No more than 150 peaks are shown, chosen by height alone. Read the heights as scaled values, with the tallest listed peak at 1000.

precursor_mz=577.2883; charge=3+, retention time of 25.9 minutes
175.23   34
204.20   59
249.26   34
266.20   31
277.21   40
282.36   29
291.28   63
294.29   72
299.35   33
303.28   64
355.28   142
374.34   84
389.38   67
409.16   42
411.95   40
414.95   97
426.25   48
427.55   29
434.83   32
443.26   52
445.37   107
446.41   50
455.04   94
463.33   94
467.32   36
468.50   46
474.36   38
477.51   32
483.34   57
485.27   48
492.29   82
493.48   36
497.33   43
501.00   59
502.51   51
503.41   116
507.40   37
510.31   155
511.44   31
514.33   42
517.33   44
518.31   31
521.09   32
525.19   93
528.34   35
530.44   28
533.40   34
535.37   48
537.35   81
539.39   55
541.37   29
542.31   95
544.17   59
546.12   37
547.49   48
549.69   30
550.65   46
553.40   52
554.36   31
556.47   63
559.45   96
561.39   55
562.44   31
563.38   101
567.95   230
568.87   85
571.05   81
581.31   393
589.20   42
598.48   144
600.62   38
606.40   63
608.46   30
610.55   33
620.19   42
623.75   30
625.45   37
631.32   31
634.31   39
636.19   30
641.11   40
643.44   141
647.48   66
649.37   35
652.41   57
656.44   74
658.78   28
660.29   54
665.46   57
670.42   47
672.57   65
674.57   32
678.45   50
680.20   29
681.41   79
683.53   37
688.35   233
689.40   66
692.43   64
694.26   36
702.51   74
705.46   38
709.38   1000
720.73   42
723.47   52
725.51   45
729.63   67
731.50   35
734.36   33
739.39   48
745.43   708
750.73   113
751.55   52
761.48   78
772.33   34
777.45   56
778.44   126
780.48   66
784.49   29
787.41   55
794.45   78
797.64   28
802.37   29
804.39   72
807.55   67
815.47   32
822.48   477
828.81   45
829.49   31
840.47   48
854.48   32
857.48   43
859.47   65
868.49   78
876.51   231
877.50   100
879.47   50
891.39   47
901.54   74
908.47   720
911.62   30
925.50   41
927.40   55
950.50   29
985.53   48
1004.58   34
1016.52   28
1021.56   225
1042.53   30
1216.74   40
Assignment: (cam)-HVDTAQIYGNEAAVGK [less likely, 35%] or H(cam)VDTAQIYGNEAAVGK [less likely, 30%] or HVD(cam)TAQIYGNEAAVGK [less likely, 5%] or another sequence or form [less likely, 30%]
Same sequence; the site is what is uncertain.
Fragment ions, taking the likeliest candidate: 204.20 y2+ | 266.20 a2+ | 294.29 b2+ | 303.28 y3+ | 355.28 b6++ | 374.34 y4+ | 409.16 b3+ | 445.37 y5+ | 455.04 y9++ | 492.29 b4-H2O+ | 510.31 b4+ | 563.38 b5-H2O+ | 581.31 b5+ | 643.44 b11++ | 688.35 y7+ | 689.40 y7+ iso1 | 709.38 b6+ | 745.43 y8+ | 822.48 b7+ | 908.47 y9+ | 985.53 b8+ | 1021.56 y10+ | 1042.53 b9+

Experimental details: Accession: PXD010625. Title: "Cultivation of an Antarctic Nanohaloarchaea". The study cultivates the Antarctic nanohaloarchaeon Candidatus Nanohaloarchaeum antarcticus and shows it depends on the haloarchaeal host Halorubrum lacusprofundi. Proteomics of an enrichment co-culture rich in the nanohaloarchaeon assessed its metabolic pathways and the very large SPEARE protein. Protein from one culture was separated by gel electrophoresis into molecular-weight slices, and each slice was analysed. Recorded for this sample: run type: fraction series; organism: Candidatus Nanohaloarchaeum antarcticus with Halorubrum lacusprofundi (enrichment co-culture); material: cells (whole cell protein extract); extract: SDS-PAGE gel slice, in-gel trypsin digest; fraction: gel slice below 52 kDa. Cleaved with trypsin. MS/MS acquired on Orbitrap Fusion Lumos. Fragment tolerance: 0.5 m/z.